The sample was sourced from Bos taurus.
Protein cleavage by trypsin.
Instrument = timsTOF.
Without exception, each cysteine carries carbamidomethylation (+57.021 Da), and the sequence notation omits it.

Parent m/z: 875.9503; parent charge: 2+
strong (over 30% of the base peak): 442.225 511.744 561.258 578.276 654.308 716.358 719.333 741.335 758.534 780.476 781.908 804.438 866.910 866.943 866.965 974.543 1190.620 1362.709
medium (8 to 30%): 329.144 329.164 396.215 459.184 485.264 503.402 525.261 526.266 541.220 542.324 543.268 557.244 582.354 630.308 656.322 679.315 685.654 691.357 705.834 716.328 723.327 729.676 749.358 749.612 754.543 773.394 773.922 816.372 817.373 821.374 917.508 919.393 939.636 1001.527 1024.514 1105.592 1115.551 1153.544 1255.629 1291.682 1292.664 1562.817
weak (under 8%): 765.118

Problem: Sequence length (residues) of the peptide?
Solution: 17 residues in total.

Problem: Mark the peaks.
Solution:
b5-H2O	442.225
b6-H2O	543.268
y5-NH3	561.258
y5	578.276
b7-H2O	630.308
y6	691.357
y14-H2O++	716.358
y15-NH3++	773.394
y15++	781.908
y7	804.438
b9-H2O	816.372
parent-H2O++	866.943
y8	917.508
y9	974.543
y11	1190.620
y12	1291.682
y13	1362.709
y15	1562.817

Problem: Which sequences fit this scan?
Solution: TSISATSEGLLLQDTSK, 99%

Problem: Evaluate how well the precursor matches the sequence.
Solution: Computed m/z 875.9571, giving -7.7 ppm error.

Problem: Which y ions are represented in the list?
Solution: y5, y6, y7, y8, y9, y11, y12, y13 and y15.

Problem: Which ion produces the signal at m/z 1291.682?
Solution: m/z 1291.682, ion y12, the last 12 residues (TSEGLLLQDTSK), charge 1+.